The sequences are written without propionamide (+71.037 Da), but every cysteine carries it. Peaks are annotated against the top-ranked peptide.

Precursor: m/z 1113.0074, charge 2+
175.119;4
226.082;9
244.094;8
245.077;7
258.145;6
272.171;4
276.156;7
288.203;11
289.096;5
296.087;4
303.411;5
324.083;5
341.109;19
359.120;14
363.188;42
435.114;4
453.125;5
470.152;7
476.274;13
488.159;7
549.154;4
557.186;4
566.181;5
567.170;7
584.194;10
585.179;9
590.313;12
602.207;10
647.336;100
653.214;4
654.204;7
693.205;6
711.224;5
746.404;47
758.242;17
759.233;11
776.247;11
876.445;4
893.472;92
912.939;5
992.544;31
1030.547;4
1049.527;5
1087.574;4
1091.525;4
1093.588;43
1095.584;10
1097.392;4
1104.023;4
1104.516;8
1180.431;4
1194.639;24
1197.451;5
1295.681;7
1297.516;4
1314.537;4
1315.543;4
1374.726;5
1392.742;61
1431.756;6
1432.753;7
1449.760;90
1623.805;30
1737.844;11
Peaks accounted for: y2 +EK = 276.156, y3 +S = 363.188, y4 +I = 476.274, y5 +N = 590.313, y6 +G = 647.336, y7 +V = 746.404, y8 +F = 893.472, y9 +V = 992.544, y10 +T = 1093.588, y11 +T = 1194.639, y12 +T = 1295.681, y13 +P = 1392.742, y14 +G = 1449.760, y15 +C = 1623.805, y16 +N = 1737.844, b2 +EN = 244.094, b3 +D = 359.120, b4 +E = 488.159, b5 +N = 602.207, b6 +C = 776.247, y2-H2O = 258.145, y8-NH3 = 876.445, y13-H2O = 1374.726, y14-H2O = 1431.756, b2-H2O = 226.082, b3-H2O = 341.109, b4-H2O = 470.152, b5-H2O = 584.194, b5-NH3 = 585.179, b6-H2O = 758.242, b6-NH3 = 759.233, b12-H2O = 1314.537, int. DE = 245.077, int. NC = 289.096, b12-H2O isotope = 1315.543, y14-H2O isotope = 1432.753
Ranking:
1. ENDENCGPTTTVFVGNISEK | 99%
Mods: only the fixed ones
Formula: C92H145N25O37S
Error: +2.2 ppm
Intensity explained: 85%
Cleavages seen: 17 of 19
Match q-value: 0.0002
Protein match: RNA-binding protein 25 (RBM25, P49756)
Residues: 78-97
Protein's organism: Homo sapiens

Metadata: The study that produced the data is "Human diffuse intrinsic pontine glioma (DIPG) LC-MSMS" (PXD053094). Material from Homo sapiens was analysed. Sample conditions: material: anti-Flag immunoprecipitate from whole-cell lysate; extract: Flag affinity pull-down, SDS-PAGE gel bands. Proteins were digested with trypsin. Mass spectrometer: Q Exactive HF. Fragmentation method: HCD.